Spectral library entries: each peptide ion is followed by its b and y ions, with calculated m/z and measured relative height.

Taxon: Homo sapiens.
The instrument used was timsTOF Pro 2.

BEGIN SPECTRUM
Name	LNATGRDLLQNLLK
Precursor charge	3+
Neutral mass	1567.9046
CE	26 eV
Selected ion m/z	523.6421
# m/e RA label
228.1343 12 b2
299.1714 8 b3
364.7369 13 y6++
373.2809 8 y3
400.2191 10 b4
487.3239 9 y4
556.8430 9 y9++
585.3537 25 y10++
598.8228 12 b11++
615.3824 6 y5
635.8775 36 y11++
671.3961 100 y12++
711.9068 7 b13++
728.3686 4 b7
728.4175 96 y13++
728.4665 17 y6
841.4526 6 b8
841.5505 3 y7
954.5367 18 b9
1082.5953 4 b10
1309.7223 9 b12
END SPECTRUM

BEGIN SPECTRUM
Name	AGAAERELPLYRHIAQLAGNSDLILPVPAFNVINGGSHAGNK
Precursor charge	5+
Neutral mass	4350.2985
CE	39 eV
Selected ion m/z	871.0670
# m/e RA label
318.1772 15 y3
389.2143 23 y4
657.8311 31 y13++
727.3482 12 y8
732.8890 26 b13++
741.8760 50 y15++
839.9366 100 y17++
841.3911 16 y9
888.9788 22 b16++
895.4632 3 b9
896.4786 35 y18++
953.0207 24 y19++
954.4752 22 y10
981.0394 48 b18++
1009.5627 24 y20++
1067.0762 22 y21++
1167.5865 28 y12
1167.6011 26 b22++
1167.6136 22 y23++
1171.6106 2 b11
1224.1432 19 b23++
1280.6852 24 b24++
1314.6549 14 y13
1337.2272 16 b25++
1482.7448 17 y15
END SPECTRUM

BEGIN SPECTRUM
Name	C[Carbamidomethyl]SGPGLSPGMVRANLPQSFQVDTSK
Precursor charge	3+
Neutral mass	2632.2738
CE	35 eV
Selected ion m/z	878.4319
# m/e RA label
248.0699 35 b2
305.0914 33 b3
335.1925 55 y3
450.2195 50 y4
459.1656 53 b5
568.7828 100 y10++
572.2497 55 b6
659.2817 35 b7
682.3463 57 y12++
692.8267 57 b14++
749.3687 51 b15++
795.9153 49 y14++
797.8951 58 b16++
824.4149 29 y7
861.9244 53 b17++
905.4404 35 b18++
911.4469 18 y8
939.4805 62 y17++
944.3964 23 b10
988.0069 44 y18++
1031.5229 94 y19++
1039.5055 26 y9
1088.0649 53 y20++
1092.5381 56 b21++
1116.5757 75 y21++
1136.5582 25 y10
1165.1021 54 y22++
1193.6128 54 y23++
1199.5659 4 b12
1237.1288 25 y24++
1497.7301 18 b15
END SPECTRUM

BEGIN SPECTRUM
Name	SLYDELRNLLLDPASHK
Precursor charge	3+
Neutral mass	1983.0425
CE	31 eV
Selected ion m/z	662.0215
# m/e RA label
270.1505 38 y5++
284.1717 43 y2
327.6639 46 y6++
364.1867 29 b3
371.2037 22 y3
384.2060 51 y7++
439.2243 36 b7++
440.7480 32 y8++
442.2408 36 y4
479.2137 23 b4
496.2458 37 b8++
539.2936 23 y5
552.7878 30 b9++
608.2562 33 b5
609.3299 64 b10++
632.3621 35 y11++
654.3206 64 y6
665.8719 38 b11++
688.9041 46 y12++
721.3403 44 b6
753.4254 50 y13++
767.4046 36 y7
810.9388 41 y14++
877.4414 18 b7
880.4887 30 y8
892.4705 100 y15++
919.4758 23 b16++
949.0125 34 y16++
991.4843 69 b8
993.5728 11 y9
1104.5684 68 b9
1217.6525 14 b10
END SPECTRUM

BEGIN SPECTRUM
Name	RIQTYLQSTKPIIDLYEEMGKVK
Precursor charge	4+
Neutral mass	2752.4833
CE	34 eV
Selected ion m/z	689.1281
# m/e RA label
346.1940 40 y6++
374.2762 31 y3
388.2267 32 b6++
398.2510 40 b3
410.7153 41 y7++
431.2976 61 y4
452.2560 39 b7++
492.2469 60 y8++
495.7720 49 b8++
499.2987 36 b4
548.7890 41 y9++
562.3381 88 y5
606.3025 53 y10++
658.8697 50 b11++
662.3621 85 b5
691.3807 42 y6
715.4117 32 b12++
767.9129 58 y13++
771.9537 30 b13++
775.4461 62 b6
820.4233 97 y7
829.4672 100 b14++
882.4843 28 y15++
886.0093 70 b15++
903.5047 34 b7
926.0002 36 y16++
967.5410 45 b16++
983.4866 62 y8
990.0295 18 y17++
990.5367 45 b8
1046.5715 19 y18++
1091.5844 27 b9
1096.5707 4 y9
1096.5835 27 b18++
1178.6271 4 y20++
1211.5977 4 y10
1219.6793 19 b10
1324.6818 32 y11
END SPECTRUM

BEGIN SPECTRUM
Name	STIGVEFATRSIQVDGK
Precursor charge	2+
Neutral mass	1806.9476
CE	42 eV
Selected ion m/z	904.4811
# m/e RA label
319.1612 72 y3
359.1925 100 b4
418.2296 65 y4
458.2609 50 b5
546.2882 63 y5
587.3035 72 b6
659.3723 75 y6
734.3719 41 b7
746.4043 49 y7
805.4091 35 b8
902.5054 51 y8
906.4567 52 b9
1003.5531 50 y9
1062.5579 39 b10
1074.5902 24 y10
1149.5898 22 b11
1221.6586 31 y11
1262.6740 12 b12
1350.7012 20 y12
1390.7325 43 b13
1449.7697 30 y13
1489.8009 7 b14
1506.7911 13 y14
1604.8279 71 b15
END SPECTRUM

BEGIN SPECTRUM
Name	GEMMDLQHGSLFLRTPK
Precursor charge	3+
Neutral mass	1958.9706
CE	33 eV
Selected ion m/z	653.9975
# m/e RA label
244.1656 28 y2
318.1118 34 b3
449.1523 15 b4
501.3144 14 y4
509.8058 16 y9++
564.1793 14 b5
578.3353 53 y10++
614.3984 32 y5
642.3646 28 y11++
677.2633 16 b6
698.9066 21 y12++
756.4201 66 y13++
761.4669 16 y6
805.3219 16 b7
808.3896 3 b14++
821.9403 100 y14++
874.5509 17 y7
887.4606 67 y15++
942.3808 6 b8
961.5829 14 y8
1018.6044 6 y9
1086.4343 11 b10
1155.6633 14 y10
1199.5183 15 b11
1283.7219 18 y11
1511.8329 5 y13
END SPECTRUM

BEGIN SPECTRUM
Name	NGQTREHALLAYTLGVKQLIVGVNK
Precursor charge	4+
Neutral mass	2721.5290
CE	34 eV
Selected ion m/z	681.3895
# m/e RA label
261.1557 39 y2
412.1939 49 b7++
417.2456 68 y4
447.7125 59 b8++
499.8215 59 y9++
504.2545 69 b9++
516.3140 31 y5
560.7965 47 b10++
596.3151 57 b11++
629.3981 38 y6
634.4084 38 y12++
677.8467 70 b12++
684.9323 62 y13++
686.3217 29 b6
728.3706 52 b13++
742.4822 24 y7
766.4640 64 y14++
801.9825 69 y15++
813.4233 100 b15++
823.3806 12 b7
858.5245 70 y16++
862.9576 42 b16++
870.5407 41 y8
894.4177 25 b8
915.0666 60 y17++
927.0051 45 b17++
998.6357 28 y9
1007.5017 35 b9
1047.5764 37 b19++
1097.7041 26 y10
1120.5858 5 b10
1154.7256 45 y11
END SPECTRUM

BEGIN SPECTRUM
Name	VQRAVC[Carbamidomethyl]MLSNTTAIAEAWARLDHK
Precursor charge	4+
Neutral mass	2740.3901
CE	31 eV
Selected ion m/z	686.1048
# m/e RA label
228.1343 9 b2
228.1399 3 b4++
277.6741 6 b5++
284.1717 27 y2
357.6894 35 b6++
370.2141 6 y6++
384.2354 8 b3
399.1987 3 y3
423.2097 25 b7++
455.2725 16 b4
463.2538 2 y7++
479.7517 35 b8++
498.7723 5 y8++
512.2827 4 y4
523.2677 18 b9++
554.3409 29 b5
563.2936 8 y9++
580.2892 7 b10++
598.8122 31 y10++
630.8130 30 b11++
655.3542 44 y11++
668.3839 4 y5
681.3369 2 b12++
690.8727 53 y12++
714.3716 50 b6
716.8554 4 b13++
739.4210 5 y6
741.3966 84 y13++
773.3975 2 b14++
791.9205 50 y14++
808.9160 4 b15++
845.4120 100 b7
848.9419 67 y15++
873.4373 3 b16++
892.4579 89 y16++
908.9559 2 b17++
925.5002 7 y7
948.9999 32 y17++
958.4961 39 b8
996.5374 11 y8
1001.9955 2 b18++
1014.5202 10 y18++
1045.5281 16 b9
1094.5355 3 y19++
1115.5646 2 b20++
1125.5800 8 y9
1144.0697 2 y20++
1159.5710 9 b10
1172.1067 2 b21++
1179.5883 3 y21++
1196.6171 7 y10
1229.6201 3 b22++
1260.6188 4 b11
1309.7012 2 y11
1361.6664 1 b12
1380.7383 3 y12
1432.7035 3 b13
1481.7859 1 y13
1545.7876 1 b14
1582.8336 2 y14
1616.8247 2 b15
END SPECTRUM